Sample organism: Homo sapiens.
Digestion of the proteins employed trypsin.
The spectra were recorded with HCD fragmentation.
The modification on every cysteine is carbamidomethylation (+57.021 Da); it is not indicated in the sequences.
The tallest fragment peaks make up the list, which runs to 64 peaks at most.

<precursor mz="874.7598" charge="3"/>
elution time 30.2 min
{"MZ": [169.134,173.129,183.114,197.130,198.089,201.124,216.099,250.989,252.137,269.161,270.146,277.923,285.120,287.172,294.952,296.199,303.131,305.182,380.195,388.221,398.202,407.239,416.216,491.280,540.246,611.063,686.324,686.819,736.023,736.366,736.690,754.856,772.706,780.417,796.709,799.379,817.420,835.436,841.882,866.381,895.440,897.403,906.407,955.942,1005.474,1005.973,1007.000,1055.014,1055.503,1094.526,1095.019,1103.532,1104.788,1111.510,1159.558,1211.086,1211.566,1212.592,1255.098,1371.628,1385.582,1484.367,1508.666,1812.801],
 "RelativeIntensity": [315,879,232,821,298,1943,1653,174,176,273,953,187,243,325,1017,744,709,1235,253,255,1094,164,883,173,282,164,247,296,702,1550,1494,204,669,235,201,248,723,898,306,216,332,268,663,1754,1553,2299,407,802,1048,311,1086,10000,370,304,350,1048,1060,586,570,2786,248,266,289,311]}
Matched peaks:
491.280  y5
780.417  y8 +TST
895.440  y9 +D
1111.510  y11 +TD
1371.628  y13 +PY
686.324  y13 2+
1508.666  y14 +H
754.856  y14 2+
841.882  y16 2+ +SS
906.407  y17 2+ +E
955.942  y18 2+ +V
1005.474  y19 2+ +V
1055.014  y20 2+ +V
1103.532  y21 2+ +P
1211.086  y23 2+ +SQ
201.124  b2 +LS
416.216  b4 +SQ
897.403  y17-H2O 2+
1094.526  y21-H2O 2+
1095.019  y21-NH3 2+
183.114  b2-H2O
270.146  b3-H2O
398.202  b4-H2O
173.129  a2
388.221  a4
169.134  PV-CO internal
197.130  PV internal
198.089  SQ-H2O internal
216.099  SQ internal
285.120  SSQ-H2O internal
296.199  PVV internal
303.131  SSQ internal
1005.973  y19 2+ isotope
Candidate: LSSQPVVVESSHPYTDDTSTSGTVK picked at isotope +1 (highly likely)
Modifications: none
Elemental formula: C111H177N29O44
Backbone bonds with an ion: 13 of 24
Taxon: Homo sapiens
Residues the ladder does not order: L1-S2, S3-Q4, P13-Y14, T15-D16, T18-T20, S21-K25